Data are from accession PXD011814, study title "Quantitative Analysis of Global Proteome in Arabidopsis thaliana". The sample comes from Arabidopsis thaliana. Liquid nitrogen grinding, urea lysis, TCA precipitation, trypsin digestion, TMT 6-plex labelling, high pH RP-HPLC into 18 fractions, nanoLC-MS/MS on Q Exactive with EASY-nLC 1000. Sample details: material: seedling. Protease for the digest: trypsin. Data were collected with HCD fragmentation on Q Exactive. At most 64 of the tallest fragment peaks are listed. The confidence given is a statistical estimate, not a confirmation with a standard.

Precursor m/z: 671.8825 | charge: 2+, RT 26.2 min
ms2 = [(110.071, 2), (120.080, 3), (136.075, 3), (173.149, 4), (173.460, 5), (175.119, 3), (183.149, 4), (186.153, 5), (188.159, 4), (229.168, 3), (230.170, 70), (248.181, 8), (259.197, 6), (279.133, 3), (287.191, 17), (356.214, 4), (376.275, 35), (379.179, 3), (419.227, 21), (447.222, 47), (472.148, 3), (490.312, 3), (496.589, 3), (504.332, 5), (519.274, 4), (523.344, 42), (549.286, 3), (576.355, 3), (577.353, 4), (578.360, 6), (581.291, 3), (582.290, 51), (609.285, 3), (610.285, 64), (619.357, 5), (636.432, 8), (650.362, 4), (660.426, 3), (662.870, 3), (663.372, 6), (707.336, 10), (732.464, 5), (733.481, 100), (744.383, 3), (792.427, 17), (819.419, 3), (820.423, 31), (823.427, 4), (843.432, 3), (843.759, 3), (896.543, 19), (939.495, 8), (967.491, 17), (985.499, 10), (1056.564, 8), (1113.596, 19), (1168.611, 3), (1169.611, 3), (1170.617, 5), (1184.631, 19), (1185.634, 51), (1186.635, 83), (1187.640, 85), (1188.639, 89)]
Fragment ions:
376.275 → y1 +K[TMT6plex]
523.344 → y2 +F
636.432 → y3 +I
733.481 → y4 +P
896.543 → y5 +Y
1056.564 → y6 +C[Carbamidomethyl]
287.191 → b1 +[TMT6plex]-G
447.222 → b2 +C[Carbamidomethyl]
610.285 → b3 +Y
707.336 → b4 +P
820.423 → b5 +I
967.491 → b6 +F
259.197 → a1
419.227 → a2
582.290 → a3
792.427 → a5
939.495 → a6
663.372 → precursor-NH3++
120.080 → imm(F)
136.075 → imm(Y)
230.170 → intact tag
Candidates:
1) [TMT6plex]-GC[Carbamidomethyl]YPIFK[TMT6plex] (prob. 0.99)
Modified residues: a TMT 6/10/11-plex tag on the N-terminus, carbamidomethylation on C2 and a TMT 6/10/11-plex tag on K7 | Chemical formula: C58[13C]8H101N11[15N]2O14S | Error: -1.2 ppm | Intensity explained: 54% | Bond coverage: 6 of 6 | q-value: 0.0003 | Source protein: Large ribosomal subunit protein uL22c (rpl22, P56795) | Neutral mass: 1341.750 Da | Residues the ladder does not order: none